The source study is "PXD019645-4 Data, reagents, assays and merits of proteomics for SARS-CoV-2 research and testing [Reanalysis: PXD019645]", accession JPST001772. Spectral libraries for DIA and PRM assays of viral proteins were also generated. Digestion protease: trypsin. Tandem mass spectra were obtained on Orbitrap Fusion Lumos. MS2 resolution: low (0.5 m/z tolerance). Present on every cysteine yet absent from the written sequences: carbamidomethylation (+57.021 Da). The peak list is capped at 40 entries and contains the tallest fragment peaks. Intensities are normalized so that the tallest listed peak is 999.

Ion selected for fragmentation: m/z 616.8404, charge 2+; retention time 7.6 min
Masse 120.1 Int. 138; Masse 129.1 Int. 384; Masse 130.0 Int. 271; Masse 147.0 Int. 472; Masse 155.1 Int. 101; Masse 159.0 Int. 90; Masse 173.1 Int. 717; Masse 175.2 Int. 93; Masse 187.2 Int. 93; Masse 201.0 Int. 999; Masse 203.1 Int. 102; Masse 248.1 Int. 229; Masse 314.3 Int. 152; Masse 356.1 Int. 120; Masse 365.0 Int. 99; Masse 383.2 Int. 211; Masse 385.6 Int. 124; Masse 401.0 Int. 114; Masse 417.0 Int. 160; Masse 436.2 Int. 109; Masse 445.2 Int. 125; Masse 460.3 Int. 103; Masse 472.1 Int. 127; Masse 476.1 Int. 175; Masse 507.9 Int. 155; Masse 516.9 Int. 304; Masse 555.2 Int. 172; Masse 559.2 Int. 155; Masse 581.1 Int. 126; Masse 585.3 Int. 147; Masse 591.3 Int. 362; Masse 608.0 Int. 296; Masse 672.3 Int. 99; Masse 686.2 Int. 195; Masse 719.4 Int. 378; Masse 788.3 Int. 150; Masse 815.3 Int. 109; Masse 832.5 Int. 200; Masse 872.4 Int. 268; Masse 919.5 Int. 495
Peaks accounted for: b2 at 201.0, a2 at 173.1, y8 at 919.5, y1 at 147.0, y1-H2O at 129.1, y6 at 719.4, y5 at 591.3, y9(2+) at 516.9, parent-H2O(2+) at 608.0, b8 at 872.4, y2 at 248.1, b4-H2O at 383.2, y7 at 832.5, y4 at 476.1, y7(2+) at 417.0, b3 at 314.3, y8(2+) at 460.3
Best match: AELSLKDDLTK
Estimated confidence: very strong, 99%
Mods: none | Cleavages seen: 9 of 10 | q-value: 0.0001 | Residues whose order the peaks leave open: A1-E2